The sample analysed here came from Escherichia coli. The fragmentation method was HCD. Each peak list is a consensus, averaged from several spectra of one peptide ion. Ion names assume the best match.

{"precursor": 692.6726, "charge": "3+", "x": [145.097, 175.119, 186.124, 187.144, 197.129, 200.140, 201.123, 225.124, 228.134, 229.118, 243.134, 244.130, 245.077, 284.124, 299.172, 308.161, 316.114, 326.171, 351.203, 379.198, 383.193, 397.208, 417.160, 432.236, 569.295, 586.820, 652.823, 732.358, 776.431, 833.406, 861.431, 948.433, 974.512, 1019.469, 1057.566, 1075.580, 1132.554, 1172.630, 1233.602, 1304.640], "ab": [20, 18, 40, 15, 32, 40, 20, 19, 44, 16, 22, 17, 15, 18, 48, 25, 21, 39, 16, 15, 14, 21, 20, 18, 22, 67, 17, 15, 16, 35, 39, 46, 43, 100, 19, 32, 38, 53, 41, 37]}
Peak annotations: y1 +R = 175.119, y3 +AW = 432.236, y4 +H = 569.295, y5 +Y = 732.358, y6 +T = 833.406, y7 +D = 948.433, y8 +A = 1019.469, y9 +I = 1132.554, y10 +T = 1233.602, y11 +A = 1304.640, y11++ = 652.823, b2 +EL = 243.134, b2-H2O = 225.124, b3-H2O = 326.171, b4-H2O = 397.208, internal DI-CO = 201.123, internal DI = 229.118, internal ED = 245.077, internal AED = 316.114, internal TAED = 417.160
Sequence: ELTAEDIATIADTYHAWR (secure)
PTMs: none | Calculated monoisotopic mass: 2074.9960 Da | Residues whose order the peaks leave open: E1-L2, T3-I7, A16-W17